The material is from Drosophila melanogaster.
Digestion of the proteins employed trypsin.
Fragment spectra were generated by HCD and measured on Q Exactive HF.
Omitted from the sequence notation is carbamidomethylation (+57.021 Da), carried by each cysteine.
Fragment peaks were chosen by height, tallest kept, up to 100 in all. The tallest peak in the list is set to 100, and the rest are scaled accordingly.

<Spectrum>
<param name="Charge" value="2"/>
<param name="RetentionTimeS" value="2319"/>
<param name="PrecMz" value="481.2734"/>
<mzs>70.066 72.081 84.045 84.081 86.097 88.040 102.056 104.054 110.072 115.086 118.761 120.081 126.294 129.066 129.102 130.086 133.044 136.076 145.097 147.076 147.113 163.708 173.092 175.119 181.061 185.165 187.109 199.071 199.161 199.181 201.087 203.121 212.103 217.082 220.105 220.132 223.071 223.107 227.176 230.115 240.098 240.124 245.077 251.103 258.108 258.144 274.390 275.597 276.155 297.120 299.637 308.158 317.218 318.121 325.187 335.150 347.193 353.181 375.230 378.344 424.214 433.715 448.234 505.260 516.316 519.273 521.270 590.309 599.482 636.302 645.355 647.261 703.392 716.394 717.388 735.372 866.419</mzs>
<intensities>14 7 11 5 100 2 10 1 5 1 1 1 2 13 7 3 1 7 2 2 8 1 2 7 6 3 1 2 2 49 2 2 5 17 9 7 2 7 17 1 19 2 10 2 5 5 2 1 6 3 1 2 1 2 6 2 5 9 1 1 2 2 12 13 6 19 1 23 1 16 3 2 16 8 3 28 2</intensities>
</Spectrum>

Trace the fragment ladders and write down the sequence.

Neutral precursor mass: 960.532 Da, from m/z 481.2734 at charge 2+.

y series, read from the C-terminus, starting from water plus a proton (19.018):
y1 147.113: +128.095 = K
y2 276.155: +129.042 = E
y3 347.193: +71.038 = A
y5 505.260: +158.067 = a gap that fits A + S, or G + T (order open)
y6 636.302: +131.042 = M
y7 735.372: +99.070 = V
Difference between MH+ and the last y ion: 226.17 = a gap consistent with L/I + L/I

That gives [226.17 Da]VM[158.067 Da]AEK; these steps do not settle the rest.

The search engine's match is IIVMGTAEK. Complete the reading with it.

Gap 226.17 -> II (226.168)
Gap 158.067 -> GT (158.069)
The peptide's calculated mass is 960.531 Da.

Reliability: 99%
What each peak is:
ion	m/z
immonium V	72.081
immonium E-H2O	84.045
immonium K-NH3	84.081
immonium L/I	86.097
immonium E	102.056
immonium M	104.054
y(1)-H2O	129.102
y(1)-NH3	130.086
internal-TA-CO	145.097
y(1)	147.113
internal-TA	173.092
a(2)	199.181
internal-AE	201.087
internal-GTA-H2O	212.103
b(2)	227.176
internal-GTA	230.115
y(2)-H2O	258.144
y(2)	276.155
y(3)	347.193
y(5)	505.260
y(6)	636.302
y(7)	735.372